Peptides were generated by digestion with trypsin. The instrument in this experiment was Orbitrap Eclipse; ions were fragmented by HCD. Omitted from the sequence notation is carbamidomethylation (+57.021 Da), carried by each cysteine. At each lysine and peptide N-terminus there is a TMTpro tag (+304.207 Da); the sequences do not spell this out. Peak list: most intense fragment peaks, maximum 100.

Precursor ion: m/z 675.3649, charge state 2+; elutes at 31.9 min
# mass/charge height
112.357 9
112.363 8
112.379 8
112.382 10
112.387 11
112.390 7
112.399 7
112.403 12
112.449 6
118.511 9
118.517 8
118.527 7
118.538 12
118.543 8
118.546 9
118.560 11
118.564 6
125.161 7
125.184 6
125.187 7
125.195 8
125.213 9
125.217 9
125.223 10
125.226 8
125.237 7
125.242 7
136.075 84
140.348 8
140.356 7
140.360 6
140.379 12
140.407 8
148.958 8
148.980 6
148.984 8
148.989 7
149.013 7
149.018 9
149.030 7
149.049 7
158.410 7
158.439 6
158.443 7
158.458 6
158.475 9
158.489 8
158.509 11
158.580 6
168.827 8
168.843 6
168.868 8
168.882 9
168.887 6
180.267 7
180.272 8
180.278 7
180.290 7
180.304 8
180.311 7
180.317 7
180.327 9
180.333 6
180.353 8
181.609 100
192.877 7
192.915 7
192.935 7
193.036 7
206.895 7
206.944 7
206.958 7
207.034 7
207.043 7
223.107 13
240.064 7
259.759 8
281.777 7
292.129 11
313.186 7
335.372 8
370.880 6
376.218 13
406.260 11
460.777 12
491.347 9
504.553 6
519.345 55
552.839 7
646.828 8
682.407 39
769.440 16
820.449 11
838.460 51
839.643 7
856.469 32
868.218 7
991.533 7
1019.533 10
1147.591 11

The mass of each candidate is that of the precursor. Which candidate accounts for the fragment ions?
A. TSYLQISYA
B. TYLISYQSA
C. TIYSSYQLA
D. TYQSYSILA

Candidate C, TIYSSYQLA.

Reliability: near certain
Labelled peaks: 136.075 imm Y | 313.186 y(3)-H2O | 406.260 b(1) | 491.347 a(2) | 519.345 b(2) | 682.407 b(3) | 769.440 b(4) | 838.460 b(5)-H2O | 856.469 b(5) | 991.533 a(6) | 1019.533 b(6) | 1147.591 b(7)